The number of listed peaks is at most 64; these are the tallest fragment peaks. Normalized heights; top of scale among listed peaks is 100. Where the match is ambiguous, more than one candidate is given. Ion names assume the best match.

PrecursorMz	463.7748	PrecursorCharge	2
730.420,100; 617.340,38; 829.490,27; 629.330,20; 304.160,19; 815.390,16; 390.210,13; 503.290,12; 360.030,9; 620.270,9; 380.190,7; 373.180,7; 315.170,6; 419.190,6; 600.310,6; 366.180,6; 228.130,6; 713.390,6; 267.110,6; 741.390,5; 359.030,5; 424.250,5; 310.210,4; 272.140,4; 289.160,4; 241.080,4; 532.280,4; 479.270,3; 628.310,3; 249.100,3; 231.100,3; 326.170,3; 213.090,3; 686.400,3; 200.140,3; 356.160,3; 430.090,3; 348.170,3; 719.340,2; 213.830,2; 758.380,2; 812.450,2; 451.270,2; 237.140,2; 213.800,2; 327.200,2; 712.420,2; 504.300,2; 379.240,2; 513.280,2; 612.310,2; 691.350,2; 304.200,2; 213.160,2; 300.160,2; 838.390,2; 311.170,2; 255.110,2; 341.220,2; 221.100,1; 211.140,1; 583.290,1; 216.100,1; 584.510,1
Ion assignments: 289.16 = y2 +NR; 390.21 = y3 +T; 503.29 = y4 +I; 617.34 = y5 +N; 730.42 = y6 +L; 829.49 = y7 +V; 310.21 = b3 +PVL; 424.25 = b4 +N; 272.14 = y2-NH3; 373.18 = y3-NH3; 600.31 = y5-NH3; 712.42 = y6-H2O; 713.39 = y6-NH3; 812.45 = y7-NH3; 213.16 = int VL; 327.20 = int VLN; 341.22 = int LNI
Best candidate: PVLNITNR
Probability: 0.99
Modified residues: none | Theoretical neutral mass: 925.5345 Da | Precursor error: +0.6 ppm | Intensity explained: 55% | Cleavages seen: 6 of 7 | Specificity: one end was not made by the enzyme | Order not fixed by the main ion series: N7-R8

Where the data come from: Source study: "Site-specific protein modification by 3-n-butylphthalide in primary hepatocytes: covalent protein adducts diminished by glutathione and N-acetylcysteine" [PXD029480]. The sample derives from Rattus norvegicus. Digestion enzyme: trypsin. What were the spectra measured on? Q Exactive HF-X.